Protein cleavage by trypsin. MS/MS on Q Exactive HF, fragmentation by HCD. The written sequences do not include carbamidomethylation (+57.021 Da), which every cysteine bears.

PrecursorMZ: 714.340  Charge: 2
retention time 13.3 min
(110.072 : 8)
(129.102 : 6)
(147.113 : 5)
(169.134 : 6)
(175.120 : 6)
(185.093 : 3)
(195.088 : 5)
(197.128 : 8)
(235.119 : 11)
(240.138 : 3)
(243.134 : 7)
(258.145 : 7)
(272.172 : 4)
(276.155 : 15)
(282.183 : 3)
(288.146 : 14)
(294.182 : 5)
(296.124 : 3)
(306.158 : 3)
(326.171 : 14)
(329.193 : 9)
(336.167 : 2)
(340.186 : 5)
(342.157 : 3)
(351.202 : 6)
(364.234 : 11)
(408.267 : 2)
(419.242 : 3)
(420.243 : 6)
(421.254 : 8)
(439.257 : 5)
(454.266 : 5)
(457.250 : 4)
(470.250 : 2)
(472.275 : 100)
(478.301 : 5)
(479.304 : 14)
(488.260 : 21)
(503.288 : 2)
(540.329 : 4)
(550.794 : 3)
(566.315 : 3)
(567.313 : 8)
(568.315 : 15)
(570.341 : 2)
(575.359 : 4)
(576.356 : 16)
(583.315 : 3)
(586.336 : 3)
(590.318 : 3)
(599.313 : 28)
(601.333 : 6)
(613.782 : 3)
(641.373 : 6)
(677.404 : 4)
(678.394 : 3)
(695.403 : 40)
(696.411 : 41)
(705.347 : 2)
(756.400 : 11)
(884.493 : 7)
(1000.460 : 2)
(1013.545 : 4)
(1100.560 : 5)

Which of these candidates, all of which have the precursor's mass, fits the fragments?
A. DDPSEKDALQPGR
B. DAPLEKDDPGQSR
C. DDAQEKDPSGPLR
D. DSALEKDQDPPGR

Answer: A

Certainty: near certain, 98%
Peak assignments:
175.12,y1 +R
329.19,y3 +PG
457.25,y4 +Q
570.34,y5 +L
641.37,y6 +A
756.40,y7 +D
884.49,y8 +K
1013.55,y9 +E
1100.56,y10 +S
550.79,y10²⁺
599.31,y11²⁺ +P
590.32,y11-H2O²⁺
705.35,parent-H2O²⁺